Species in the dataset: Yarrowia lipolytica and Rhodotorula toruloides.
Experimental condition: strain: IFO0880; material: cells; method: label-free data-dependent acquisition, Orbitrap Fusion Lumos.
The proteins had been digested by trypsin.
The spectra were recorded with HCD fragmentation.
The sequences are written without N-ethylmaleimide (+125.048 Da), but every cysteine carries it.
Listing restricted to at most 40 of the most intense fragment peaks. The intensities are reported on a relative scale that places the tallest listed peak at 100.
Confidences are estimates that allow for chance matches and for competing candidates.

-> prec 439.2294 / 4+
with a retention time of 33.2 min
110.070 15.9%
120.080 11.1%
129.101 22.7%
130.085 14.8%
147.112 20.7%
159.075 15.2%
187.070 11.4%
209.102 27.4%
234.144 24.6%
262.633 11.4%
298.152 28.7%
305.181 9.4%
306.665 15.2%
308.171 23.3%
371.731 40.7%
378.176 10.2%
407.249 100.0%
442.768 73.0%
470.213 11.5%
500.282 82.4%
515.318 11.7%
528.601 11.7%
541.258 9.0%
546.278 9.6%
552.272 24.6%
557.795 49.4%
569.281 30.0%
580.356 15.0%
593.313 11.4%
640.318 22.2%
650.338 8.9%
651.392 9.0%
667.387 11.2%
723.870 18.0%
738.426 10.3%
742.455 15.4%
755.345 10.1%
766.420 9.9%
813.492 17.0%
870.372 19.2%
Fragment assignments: y1 +K at 147.11, y2 +S at 234.14, y3 +A at 305.18, y5 +PL at 515.32, y7 +AR at 742.46, y7++ at 371.73, y8 +A at 813.49, y8++ at 407.25, y9++ +A at 442.77, y10++ +D at 500.28, y11++ +D at 557.80, y12++ +A at 593.31, y13++ +N at 650.34, y14++ +F at 723.87, y15+++ +H at 528.60, b3 +VAH at 308.17, b5 +FN at 569.28, b6 +A at 640.32, b7 +D at 755.35, b7++ at 378.18, b8 +D at 870.37, y1-H2O at 129.10, y1-NH3 at 130.09, internal AS at 159.08, internal AD at 187.07, internal AH at 209.10, internal AHFN at 470.21, imm H at 110.07, imm F at 120.08
Hits: {"VAHFNADDAAARPLASK": "99%"}
Calculated monoisotopic mass: 1752.8907 Da | Precursor error: -1.3 ppm | Matched intensity: 83% | Backbone bonds with an ion: 13 of 16